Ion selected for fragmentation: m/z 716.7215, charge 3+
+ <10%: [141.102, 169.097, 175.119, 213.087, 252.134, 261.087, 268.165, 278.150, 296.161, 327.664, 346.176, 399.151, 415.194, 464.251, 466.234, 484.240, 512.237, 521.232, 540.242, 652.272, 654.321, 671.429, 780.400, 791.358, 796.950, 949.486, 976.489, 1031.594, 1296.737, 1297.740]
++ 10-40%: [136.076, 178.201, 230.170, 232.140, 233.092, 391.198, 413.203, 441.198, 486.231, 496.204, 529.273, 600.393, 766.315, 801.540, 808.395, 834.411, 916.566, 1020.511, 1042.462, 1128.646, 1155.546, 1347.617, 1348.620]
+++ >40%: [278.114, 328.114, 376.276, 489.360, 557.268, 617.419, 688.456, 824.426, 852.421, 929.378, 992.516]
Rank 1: REEAAPPTPAPDDLAQLK[TMT6plex], 0.99
Mods: a TMT 6/10/11-plex tag on K18 | Chemical formula: C91[13C]4H155N24[15N]O31 | Calculated mass: 2147.1425 Da | Precursor mass error: +0.1 ppm | Share of listed intensity explained: 71% | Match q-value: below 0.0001
Annotated peaks: [(557.268, "b5"), (376.276, "y1"), (489.360, "y2"), (328.114, "int(PDD)"), (688.456, "y4"), (992.516, "a10"), (617.419, "y3"), (852.421, "b8"), (824.426, "a8"), (529.273, "a5"), (1128.646, "y8"), (1020.511, "b10"), (834.411, "b8-18"), (230.170, "cleaved tag"), (600.393, "y3-17"), (1348.620, "b13 13C"), (801.540, "y5"), (486.231, "b4"), (496.204, "int(PAPDD)"), (1347.617, "b13"), (916.566, "y6"), (441.198, "int(PDDL)"), (141.102, "int(AP-28)"), (213.087, "int(PD)"), (278.150, "int(PPT-18)"), (169.097, "int(AP)"), (1297.740, "y10 13C"), (1031.594, "y7"), (654.321, "b6"), (415.194, "b3"), (296.161, "int(PPT)"), (1296.737, "y10"), (512.237, "int(PDDLA)"), (671.429, "y4-17"), (327.664, "b6^2"), (540.242, "b5-17"), (464.251, "int(PPTPA)"), (399.151, "int(APDD)"), (466.234, "b9-18^2")]

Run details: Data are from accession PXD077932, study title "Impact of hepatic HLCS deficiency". The sample originates from Mus musculus. Experimental condition: run type: fraction series; material: liver; genotype: Hlcs floxed; time: 24 h fasted; tmt mix: eGFP-injected control and iCre-injected Hlcs liver knockout; fraction: 24. Peptides were generated by digestion with trypsin. The mass spectrometer used was Orbitrap Fusion Lumos, with HCD as the fragmentation method.